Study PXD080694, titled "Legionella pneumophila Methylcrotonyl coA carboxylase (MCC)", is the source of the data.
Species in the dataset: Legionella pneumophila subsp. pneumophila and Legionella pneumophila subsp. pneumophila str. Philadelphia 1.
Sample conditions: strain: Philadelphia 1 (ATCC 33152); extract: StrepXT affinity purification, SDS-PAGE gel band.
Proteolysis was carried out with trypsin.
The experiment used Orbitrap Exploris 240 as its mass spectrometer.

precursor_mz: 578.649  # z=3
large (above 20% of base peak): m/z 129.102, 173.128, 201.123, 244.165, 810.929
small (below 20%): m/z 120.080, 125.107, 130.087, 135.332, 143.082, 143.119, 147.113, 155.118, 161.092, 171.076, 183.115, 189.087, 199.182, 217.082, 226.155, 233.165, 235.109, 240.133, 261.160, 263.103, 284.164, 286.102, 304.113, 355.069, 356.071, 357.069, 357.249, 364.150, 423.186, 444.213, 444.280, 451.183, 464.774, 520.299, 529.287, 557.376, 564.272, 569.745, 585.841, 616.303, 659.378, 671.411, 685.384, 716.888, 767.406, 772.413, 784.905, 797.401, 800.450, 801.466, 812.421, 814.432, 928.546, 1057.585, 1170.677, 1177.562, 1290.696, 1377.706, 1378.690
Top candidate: LSTDFLEKENISLPK
Probability: 0.80
Lower-ranked matches: LSTDFLEKESINLPK - 0.20
The evidence is split between these peptides.
Measured neutral mass: 1732.925 Da
Labelled peaks, taking the likeliest candidate: imm(F) (120.080), y1-H2O (129.102), y1-NH3 (130.087), y1 (147.113), int(ST-CO) (161.092), int(ST-H2O) (171.076), a2 (173.128), b2-H2O (183.115), int(ST) (189.087), b2 (201.123), int(TD) (217.082), y2-H2O (226.155), int(FL-CO) (233.165), int(DF-CO) (235.109), y2 (244.165), int(FL) (261.160), int(DF) (263.103), b3-H2O (284.164), int(STD-H2O) (286.102), int(STD) (304.113), y3 (357.249), int(TDF) (364.150), y4 (444.280), int(STDF) (451.183), y8++ (464.774), y9-H2O++ (520.299), y9++ (529.287), y5 (557.376), b5 (564.272), y10++ (585.841), y11++ (659.378), y6 (671.411), y12++ (716.888), y13++ (767.406), y7 (800.450), y14++ (810.929), y8 (928.546), y9 (1057.585), y10 (1170.677), b10 (1177.562), b12 (1377.706)